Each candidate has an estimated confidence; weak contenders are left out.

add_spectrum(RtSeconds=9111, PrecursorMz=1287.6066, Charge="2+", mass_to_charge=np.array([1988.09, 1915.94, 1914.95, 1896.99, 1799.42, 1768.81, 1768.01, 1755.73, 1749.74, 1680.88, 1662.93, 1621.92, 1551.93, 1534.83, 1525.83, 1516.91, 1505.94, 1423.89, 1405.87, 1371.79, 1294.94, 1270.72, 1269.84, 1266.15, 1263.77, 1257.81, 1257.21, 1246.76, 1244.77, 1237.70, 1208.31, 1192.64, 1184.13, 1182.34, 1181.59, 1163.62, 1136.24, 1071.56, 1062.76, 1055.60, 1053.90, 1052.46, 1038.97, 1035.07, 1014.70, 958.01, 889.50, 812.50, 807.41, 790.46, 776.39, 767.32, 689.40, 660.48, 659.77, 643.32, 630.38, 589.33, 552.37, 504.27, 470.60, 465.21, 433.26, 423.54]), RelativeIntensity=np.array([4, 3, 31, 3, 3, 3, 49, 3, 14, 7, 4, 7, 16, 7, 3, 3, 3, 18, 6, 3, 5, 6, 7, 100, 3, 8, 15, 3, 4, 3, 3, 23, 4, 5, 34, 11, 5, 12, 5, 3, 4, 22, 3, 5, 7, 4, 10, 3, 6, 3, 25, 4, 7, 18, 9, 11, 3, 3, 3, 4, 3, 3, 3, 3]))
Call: (+43.01)-FLENLFSEQEIEYLSHEEFK, probability 75%
Annotation:
- b3+, 433.26
- y4+, 552.37
- b5-NH3+, 643.32
- b5+, 660.48
- y5+, 689.40
- y6+, 776.39
- b6-NH3+, 790.46
- b6+, 807.41
- y7+, 889.50
- y15++, 958.01
- y16++, 1014.70
- y8+, 1052.46
- y17++, 1071.56
- y18++, 1136.24
- y9-H2O+, 1163.62
- y9+, 1181.59
- y19++, 1192.64
- y11-H2O+, 1405.87
- y11+, 1423.89
- y12-NH3+, 1534.83
- y12+, 1551.93
- y13-H2O+, 1662.93
- y13+, 1680.88
- y14+, 1768.01
- y14+ iso1, 1768.81
- y15-H2O+, 1896.99
- y15+, 1914.95
- y15+ iso1, 1915.94

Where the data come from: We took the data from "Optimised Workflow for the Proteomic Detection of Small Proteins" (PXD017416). In terms of species, the sample is from Bacillus subtilis subsp. subtilis str. 168. The protease here was trypsin. Precursor fragmentation: CID. MS2 resolution: low (0.5 m/z tolerance).